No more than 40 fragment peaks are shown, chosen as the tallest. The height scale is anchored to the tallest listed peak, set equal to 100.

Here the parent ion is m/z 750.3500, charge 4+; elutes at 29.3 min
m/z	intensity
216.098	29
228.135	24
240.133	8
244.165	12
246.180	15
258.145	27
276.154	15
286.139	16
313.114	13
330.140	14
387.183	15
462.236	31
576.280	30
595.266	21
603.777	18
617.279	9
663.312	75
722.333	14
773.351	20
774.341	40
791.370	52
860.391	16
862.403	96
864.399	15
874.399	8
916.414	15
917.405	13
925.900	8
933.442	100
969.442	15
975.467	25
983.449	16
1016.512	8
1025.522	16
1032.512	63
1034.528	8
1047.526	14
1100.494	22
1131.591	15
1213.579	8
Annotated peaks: y2+ +EK = 276.154, y3+ +W = 462.236, y4+ +N = 576.280, y5+ +S = 663.312, y6+ +Q = 791.370, y7+ +A = 862.403, y8+ +A = 933.442, y9+ +V = 1032.512, y10+ +V = 1131.591, b3+ +NSQ = 330.140, b17++ = 983.449, y2-H2O+ = 258.145, y6-H2O+ = 773.351, y6-NH3+ = 774.341, y6-H2O++ = 387.183, y8-NH3+ = 916.414, b3-NH3+ = 313.114, internal-SQ = 216.098, internal-NL = 228.135
Peptide matches: {"NSQDDYDEERKTNLSAVVAAQSNWEK via the M+1 peak": "medium, 75%", "N[Deamidated]SQDDYDEERKTNLSAVVAAQSNWEK": "very low, 5%"}
Species: Homo sapiens

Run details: The sample comes from Homo sapiens. Sample details: material: lung tissue; clinical group: lung squamous cell carcinoma tumor; method: label-free LC-MS/MS, Q Exactive, basic reversed-phase fractionation; fraction: bRPLC fraction 11. Proteins were digested with trypsin. MS2 fragmentation method: HCD.